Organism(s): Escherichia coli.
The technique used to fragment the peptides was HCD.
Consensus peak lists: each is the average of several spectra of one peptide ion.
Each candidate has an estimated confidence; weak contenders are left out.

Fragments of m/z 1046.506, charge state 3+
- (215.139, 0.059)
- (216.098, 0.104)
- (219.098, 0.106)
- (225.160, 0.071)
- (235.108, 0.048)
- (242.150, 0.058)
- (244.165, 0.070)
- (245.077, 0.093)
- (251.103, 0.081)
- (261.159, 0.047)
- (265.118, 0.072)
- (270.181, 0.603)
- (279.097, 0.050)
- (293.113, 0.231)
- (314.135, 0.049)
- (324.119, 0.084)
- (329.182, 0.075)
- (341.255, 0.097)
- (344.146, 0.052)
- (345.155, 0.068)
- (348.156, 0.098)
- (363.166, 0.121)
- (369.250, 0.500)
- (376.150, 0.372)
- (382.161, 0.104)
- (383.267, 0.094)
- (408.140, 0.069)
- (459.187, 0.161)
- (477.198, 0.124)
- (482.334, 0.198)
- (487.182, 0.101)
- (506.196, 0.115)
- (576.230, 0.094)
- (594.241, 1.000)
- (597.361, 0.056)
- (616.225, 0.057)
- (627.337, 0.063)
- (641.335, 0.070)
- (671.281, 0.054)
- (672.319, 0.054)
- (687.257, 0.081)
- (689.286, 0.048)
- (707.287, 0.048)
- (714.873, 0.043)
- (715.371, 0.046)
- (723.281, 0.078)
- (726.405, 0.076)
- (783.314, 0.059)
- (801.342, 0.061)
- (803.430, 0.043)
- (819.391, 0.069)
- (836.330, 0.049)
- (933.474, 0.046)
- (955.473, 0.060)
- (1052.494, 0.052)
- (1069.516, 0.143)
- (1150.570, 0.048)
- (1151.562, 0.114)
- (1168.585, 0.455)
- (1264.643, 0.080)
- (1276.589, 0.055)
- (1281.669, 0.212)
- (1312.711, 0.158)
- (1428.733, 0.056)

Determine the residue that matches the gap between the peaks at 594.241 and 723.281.
gap=129.040; residue=glutamate (E); residue mass=129.043

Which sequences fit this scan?
AVVVIDENDNVIFSQLVDEITTEPDYEA
Match probability: 99%

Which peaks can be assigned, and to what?
215.139 -> IT internal, 216.098 -> SQ internal, 219.098 -> y2, 235.108 -> FS internal, 242.150 -> QL internal, 245.077 -> DE internal, 251.103 -> DY-CO internal, 261.159 -> IF internal, 265.118 -> YE-CO internal, 270.181 -> b3, 279.097 -> DY internal, 293.113 -> YE internal, 329.182 -> SQL internal, 341.255 -> a4, 344.146 -> VDE internal, 345.155 -> FSQ-H2O internal, 363.166 -> FSQ internal, 369.250 -> b4, 376.150 -> PDY internal, 382.161 -> y3, 408.140 -> DYE internal, 482.334 -> b5, 576.230 -> y5-H2O, 594.241 -> y5, 597.361 -> b6, 723.281 -> y6, 726.405 -> b7, 955.473 -> b9, 1052.494 -> b10-NH3, 1069.516 -> b10, 1150.570 -> b11-H2O, 1151.562 -> b11-NH3, 1168.585 -> b11, 1264.643 -> b12-NH3, 1281.669 -> b12, 1428.733 -> b13

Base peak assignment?
The signal at m/z 594.241 corresponds to y5, namely the last 5 residues (PDYEA), charge 1+.

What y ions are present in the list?
y2, y3, y5 and y6.

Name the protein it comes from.
Thiol peroxidase (tpx, P0A862), residues 134 to 161.